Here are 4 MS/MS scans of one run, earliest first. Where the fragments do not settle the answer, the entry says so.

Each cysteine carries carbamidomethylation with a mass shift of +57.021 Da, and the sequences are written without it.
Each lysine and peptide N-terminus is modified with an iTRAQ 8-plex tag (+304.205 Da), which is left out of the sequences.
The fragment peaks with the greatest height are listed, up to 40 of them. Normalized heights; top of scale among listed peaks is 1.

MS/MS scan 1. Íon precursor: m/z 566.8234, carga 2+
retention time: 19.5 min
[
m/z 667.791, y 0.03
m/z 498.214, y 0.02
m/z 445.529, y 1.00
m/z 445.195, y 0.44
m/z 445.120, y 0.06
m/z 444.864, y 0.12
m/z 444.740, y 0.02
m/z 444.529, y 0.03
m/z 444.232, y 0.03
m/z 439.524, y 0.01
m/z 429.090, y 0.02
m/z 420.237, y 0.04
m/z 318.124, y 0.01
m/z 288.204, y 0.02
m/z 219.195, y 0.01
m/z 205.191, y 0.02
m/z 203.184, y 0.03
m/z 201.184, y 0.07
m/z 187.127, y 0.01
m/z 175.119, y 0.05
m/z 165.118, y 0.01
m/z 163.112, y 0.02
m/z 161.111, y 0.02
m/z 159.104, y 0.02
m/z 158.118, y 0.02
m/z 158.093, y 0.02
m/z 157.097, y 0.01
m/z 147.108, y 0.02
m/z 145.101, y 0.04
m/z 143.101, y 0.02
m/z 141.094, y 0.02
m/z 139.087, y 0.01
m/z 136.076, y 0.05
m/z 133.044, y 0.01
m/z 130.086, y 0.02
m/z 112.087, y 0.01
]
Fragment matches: none
Candidates, best first: no confident match

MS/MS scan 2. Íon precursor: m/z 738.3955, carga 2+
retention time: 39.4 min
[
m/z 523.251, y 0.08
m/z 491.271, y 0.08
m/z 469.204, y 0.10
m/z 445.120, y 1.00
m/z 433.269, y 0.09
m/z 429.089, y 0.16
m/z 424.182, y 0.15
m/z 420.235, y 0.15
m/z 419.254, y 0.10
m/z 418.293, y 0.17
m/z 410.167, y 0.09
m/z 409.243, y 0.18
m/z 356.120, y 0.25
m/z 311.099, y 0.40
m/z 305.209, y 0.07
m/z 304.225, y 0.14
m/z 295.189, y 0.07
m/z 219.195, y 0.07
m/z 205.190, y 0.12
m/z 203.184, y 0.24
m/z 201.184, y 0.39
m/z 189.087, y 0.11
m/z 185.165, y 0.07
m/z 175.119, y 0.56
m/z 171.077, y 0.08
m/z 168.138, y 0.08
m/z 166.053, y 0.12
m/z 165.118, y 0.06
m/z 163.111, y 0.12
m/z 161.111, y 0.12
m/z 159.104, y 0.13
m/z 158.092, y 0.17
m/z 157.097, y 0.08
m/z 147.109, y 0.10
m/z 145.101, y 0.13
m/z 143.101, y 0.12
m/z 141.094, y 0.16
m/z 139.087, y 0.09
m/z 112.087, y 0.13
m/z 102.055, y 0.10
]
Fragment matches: none
Candidates, best first: no confident match

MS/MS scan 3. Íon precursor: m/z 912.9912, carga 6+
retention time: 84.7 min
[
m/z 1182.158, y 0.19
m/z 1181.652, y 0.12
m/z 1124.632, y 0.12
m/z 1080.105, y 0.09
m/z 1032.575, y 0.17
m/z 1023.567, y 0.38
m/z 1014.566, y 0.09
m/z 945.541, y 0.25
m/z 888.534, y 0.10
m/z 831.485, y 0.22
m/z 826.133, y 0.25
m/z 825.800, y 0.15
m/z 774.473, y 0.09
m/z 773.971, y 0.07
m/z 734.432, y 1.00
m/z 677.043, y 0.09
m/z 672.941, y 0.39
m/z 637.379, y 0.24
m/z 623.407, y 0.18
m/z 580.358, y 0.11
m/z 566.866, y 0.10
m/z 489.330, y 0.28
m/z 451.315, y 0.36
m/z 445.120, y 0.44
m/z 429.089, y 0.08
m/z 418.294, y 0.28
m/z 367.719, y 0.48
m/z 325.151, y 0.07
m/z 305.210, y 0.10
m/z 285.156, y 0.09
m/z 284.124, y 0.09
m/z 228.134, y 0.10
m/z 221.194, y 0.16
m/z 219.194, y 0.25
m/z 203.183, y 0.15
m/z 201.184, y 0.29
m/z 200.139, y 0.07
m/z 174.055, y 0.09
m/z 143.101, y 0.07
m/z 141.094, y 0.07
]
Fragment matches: none
Candidates, best first: not identified

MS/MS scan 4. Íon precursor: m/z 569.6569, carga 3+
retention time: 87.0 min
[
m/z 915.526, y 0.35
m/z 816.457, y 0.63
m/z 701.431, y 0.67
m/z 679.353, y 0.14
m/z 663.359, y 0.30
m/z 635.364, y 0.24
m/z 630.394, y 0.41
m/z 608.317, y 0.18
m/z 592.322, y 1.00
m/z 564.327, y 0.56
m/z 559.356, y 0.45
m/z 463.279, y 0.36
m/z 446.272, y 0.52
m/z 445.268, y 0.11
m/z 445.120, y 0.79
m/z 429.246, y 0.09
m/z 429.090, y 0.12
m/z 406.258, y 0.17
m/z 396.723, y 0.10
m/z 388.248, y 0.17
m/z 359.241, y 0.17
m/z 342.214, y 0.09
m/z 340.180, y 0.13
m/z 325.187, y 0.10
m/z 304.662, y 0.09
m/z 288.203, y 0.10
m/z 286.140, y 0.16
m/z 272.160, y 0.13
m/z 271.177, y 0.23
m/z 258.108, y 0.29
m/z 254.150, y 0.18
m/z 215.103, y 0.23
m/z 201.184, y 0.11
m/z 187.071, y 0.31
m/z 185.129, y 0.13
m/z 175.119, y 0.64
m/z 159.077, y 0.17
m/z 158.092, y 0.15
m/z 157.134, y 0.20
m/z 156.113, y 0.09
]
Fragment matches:
m/z 175.119: y1 +R
m/z 288.203: y2 +I
m/z 630.394: y5 +TQL
m/z 915.526: y8 +VVS
m/z 158.092: y1-NH3
m/z 271.177: y2-NH3
m/z 564.327: y11-NH3++
m/z 406.258: a1
Candidates, best first:
- EETAGVVSTQLIR | 0.75
- TLGLIDASWSAIR | 0.05

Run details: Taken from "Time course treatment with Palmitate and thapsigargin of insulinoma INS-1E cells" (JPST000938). Taxon: Rattus rattus. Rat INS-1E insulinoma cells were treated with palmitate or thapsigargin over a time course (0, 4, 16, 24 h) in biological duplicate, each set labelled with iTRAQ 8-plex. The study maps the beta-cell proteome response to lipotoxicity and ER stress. Conditions of this sample: material: INS-1E insulinoma cells; strain: INS-1E. The protease used was trypsin. Which instrument and fragmentation? LTQ Orbitrap Velos and HCD.